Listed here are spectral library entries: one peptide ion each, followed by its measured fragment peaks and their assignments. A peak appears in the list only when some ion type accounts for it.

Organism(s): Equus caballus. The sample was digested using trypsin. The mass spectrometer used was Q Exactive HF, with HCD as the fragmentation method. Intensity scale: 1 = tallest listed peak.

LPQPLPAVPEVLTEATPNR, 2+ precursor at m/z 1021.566
101.07 0.23 immonium Q
169.10 0.14 int. PA
175.12 0.12 y1+
183.15 0.20 a2+
197.13 0.04 int. VP
198.12 0.05 int. PQ-CO
211.14 0.20 b2+
226.12 0.42 int. PQ
268.17 0.17 int. PAV
321.19 0.14 b3-H2O+
323.17 0.05 int. PQP
339.20 0.25 b3+
379.24 0.09 int. PLPA
386.21 0.04 y3+
408.26 0.07 a4+
419.23 0.07 b4-NH3+
436.26 0.28 b4+
478.30 0.09 int. PLPAV
521.34 0.21 a5+
549.34 0.25 b5+
558.30 0.05 y5+
613.83 0.04 y11++
747.40 0.11 y14++
816.50 0.09 b8+
907.50 0.09 y17-H2O++
1226.64 1.00 y11+
1325.71 0.10 y12+
1396.74 0.05 y13+
1493.80 0.96 y14+
1606.89 0.04 y15+
1607.90 0.05 y15+ 13C
1703.93 0.37 y16+
1814.96 0.05 y17-NH3+
Confidence in the match: 99%